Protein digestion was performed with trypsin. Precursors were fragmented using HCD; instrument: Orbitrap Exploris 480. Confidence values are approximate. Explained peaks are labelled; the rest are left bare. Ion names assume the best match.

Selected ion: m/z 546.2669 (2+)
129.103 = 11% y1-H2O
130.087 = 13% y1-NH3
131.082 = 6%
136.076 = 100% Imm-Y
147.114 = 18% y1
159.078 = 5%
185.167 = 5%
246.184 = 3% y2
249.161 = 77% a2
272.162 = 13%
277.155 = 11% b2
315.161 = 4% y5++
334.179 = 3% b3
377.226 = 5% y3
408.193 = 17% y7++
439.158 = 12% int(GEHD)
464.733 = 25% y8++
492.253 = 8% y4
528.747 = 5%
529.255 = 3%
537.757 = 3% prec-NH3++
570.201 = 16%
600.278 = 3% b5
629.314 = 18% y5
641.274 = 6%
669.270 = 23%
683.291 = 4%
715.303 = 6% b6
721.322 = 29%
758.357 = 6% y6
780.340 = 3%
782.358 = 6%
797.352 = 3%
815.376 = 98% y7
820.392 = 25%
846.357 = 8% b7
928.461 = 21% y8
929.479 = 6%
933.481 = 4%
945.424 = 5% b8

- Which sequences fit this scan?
  YLGEHDMVK
Assignment confidence: 99%

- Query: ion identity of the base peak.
  The annotation at m/z 136.076 is Imm-Y, which stands for the immonium ion of tyrosine.

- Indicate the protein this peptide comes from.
  CO-methylating acetyl-CoA synthase (cdhC, A0A6N7IV95, Desulfofundulus thermobenzoicus), residues 252 to 260; number of other genes with the same peptide: 2.